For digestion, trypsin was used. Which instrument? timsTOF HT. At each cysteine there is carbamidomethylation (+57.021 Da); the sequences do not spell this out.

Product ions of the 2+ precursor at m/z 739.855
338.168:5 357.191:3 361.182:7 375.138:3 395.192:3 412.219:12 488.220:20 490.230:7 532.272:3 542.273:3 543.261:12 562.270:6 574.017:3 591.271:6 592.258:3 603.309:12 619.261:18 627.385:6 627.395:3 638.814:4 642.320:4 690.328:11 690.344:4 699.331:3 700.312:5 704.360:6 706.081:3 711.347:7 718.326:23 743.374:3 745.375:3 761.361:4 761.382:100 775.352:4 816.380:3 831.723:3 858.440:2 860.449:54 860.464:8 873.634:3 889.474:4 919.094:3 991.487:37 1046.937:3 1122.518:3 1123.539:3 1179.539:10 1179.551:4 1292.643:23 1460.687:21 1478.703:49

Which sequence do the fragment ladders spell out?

The neutral mass of the precursor (m/z 739.855, 2+) is 1477.695 Da.

Starting from water plus a proton (19.018), the y series reads from the C-terminus:
y 361.182: +342.164 = possibly R + W
y 490.230: +129.048 = E
y 603.309: +113.079 = L/I
y 704.360: +101.051 = T
y 761.382: +57.022 = G
y 860.449: +99.067 = V
y 991.487: +131.038 = M
y 1122.518: +131.031 = M
y 1179.551: +57.033 = G
y 1292.643: +113.092 = L/I
Remaining mass between the last y ion and MH+: 186.06 = possibly W, or A + D, or E + G

Stepping through the b ions from the N-terminus, beginning from a proton (1.007):
b 488.220: +487.213 = a gap of unknown composition
b 619.261: +131.041 = M
b 718.326: +99.065 = V
b 775.352: +57.026 = G

These steps get as far as <186.06>LGMMVGTLE<342.164>, leaving the gaps open. Each L may be isoleucine.

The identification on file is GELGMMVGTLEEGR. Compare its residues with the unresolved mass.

186.06 Da is GE, whose residues add up to 186.064.
342.164 Da is EGR, whose residues add up to 342.165.
The peptide's calculated mass is 1477.691 Da.

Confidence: 0.99
Ion assignments: 361.18 [y3], 488.22 [b5], 490.23 [y4], 603.31 [y5], 619.26 [b6], 700.31 [b7-H2O], 704.36 [y6], 711.35 [y13²⁺], 718.33 [b7], 743.37 [y7-H2O], 761.38 [y7], 775.35 [b8], 860.45 [y8], 991.49 [y9], 1122.52 [y10], 1179.55 [y11], 1292.64 [y12], 1478.70 [parent]